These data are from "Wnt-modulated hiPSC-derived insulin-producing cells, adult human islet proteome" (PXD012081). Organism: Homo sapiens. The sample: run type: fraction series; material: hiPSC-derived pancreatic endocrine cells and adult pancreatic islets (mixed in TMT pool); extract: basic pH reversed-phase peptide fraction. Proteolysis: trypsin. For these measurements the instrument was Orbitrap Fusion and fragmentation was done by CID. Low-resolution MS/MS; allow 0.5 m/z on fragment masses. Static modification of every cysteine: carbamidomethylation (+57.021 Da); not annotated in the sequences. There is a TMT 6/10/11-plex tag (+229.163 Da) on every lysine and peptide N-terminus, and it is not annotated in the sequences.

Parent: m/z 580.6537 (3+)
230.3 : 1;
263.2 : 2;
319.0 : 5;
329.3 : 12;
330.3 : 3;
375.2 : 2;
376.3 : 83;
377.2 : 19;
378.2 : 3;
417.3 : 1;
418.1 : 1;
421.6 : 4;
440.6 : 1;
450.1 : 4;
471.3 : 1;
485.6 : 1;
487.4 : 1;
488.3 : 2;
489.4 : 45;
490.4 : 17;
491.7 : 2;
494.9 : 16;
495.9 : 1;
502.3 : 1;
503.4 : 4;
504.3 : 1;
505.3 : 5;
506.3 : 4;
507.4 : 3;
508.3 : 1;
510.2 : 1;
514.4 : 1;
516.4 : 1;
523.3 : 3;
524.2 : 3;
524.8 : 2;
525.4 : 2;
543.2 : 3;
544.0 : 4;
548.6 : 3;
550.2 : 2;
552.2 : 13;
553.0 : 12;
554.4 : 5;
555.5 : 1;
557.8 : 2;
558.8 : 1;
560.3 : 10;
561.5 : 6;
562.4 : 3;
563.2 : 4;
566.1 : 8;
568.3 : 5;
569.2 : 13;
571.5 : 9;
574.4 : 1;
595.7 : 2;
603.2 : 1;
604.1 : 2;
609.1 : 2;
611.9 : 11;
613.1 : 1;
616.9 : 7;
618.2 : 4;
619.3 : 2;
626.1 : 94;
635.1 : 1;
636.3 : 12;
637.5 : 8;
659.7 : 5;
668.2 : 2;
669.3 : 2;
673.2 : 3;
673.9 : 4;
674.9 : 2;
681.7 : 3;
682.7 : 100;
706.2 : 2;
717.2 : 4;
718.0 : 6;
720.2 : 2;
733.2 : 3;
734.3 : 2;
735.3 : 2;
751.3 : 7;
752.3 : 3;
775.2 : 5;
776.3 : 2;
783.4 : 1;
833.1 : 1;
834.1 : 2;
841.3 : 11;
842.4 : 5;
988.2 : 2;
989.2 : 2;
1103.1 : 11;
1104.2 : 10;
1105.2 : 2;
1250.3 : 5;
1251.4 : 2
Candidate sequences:
* VPQDGDFDFLK isolated at M+1 (90%)
* FLEQSMRENK (5%)
Another sequence also explains some of the peaks.
PTMs: only the fixed ones | Theoretical neutral mass: 1737.9343 Da | Bond coverage: 7 of 10 | Observed mass: 1738.939 Da (M+1 peak) | Residues the ladder does not order: P2-Q3, D4-D6
Fragment assignments (best match):
mz,ion
682.7,b10(2+)
626.1,b9(2+)
376.3,y1
489.4,y2
377.2,y1+i
490.4,y2+i
494.9,b7(2+)
552.2,b8(2+)
636.3,y3
329.3,b1
841.3,b6
751.3,y4
842.4,b6+i
554.4,b3
1250.3,b9
543.2,b8-H2O(2+)
752.3,y4+i
1251.4,b9+i
555.5,b3+i